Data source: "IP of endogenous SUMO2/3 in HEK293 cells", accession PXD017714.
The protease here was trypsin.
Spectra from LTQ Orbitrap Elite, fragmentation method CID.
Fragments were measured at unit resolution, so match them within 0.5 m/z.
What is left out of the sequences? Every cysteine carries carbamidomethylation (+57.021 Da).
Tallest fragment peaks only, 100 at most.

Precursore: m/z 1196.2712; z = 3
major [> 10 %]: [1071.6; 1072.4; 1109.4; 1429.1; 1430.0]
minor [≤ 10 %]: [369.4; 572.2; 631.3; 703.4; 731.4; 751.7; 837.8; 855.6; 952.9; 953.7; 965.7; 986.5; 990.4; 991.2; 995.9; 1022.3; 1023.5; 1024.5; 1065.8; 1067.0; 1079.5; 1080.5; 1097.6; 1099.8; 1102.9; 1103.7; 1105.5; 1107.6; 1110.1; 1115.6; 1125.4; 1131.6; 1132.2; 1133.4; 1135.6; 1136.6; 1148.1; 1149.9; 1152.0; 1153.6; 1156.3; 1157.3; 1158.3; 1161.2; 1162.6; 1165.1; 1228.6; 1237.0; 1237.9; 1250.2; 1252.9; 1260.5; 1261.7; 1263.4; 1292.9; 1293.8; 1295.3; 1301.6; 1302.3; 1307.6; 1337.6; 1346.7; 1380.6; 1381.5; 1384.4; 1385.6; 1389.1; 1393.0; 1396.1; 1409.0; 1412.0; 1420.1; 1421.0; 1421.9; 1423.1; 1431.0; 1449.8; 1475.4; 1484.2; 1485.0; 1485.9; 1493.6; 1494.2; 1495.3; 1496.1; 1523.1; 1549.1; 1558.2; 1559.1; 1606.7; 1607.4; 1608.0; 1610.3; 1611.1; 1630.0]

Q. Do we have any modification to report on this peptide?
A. Nope.

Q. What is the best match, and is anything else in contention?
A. FDLPEEPSAEDSINNSLVQLQASHQQQVLPPR (firm, 99%)

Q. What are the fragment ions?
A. 369.4 -> y3; 731.4 -> b6; 1022.3 -> y18(2+); 1071.6 -> y29(3+); 1079.5 -> y19(2+); 1109.4 -> y30(3+); 1135.6 -> y20(2+); 1237.0 -> y22(2+); 1301.6 -> y23(2+); 1429.1 -> y26(2+); 1630.0 -> y14

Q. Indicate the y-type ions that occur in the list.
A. y3, y14, y18, y19, y20, y22, y23, y26, y29 and y30.

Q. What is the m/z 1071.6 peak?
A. The peak at m/z 1071.6 comes from y29(3+), that is, the last 29 residues (PEEPSAEDSINNSLVQLQASHQQQVLPPR), charge 3+.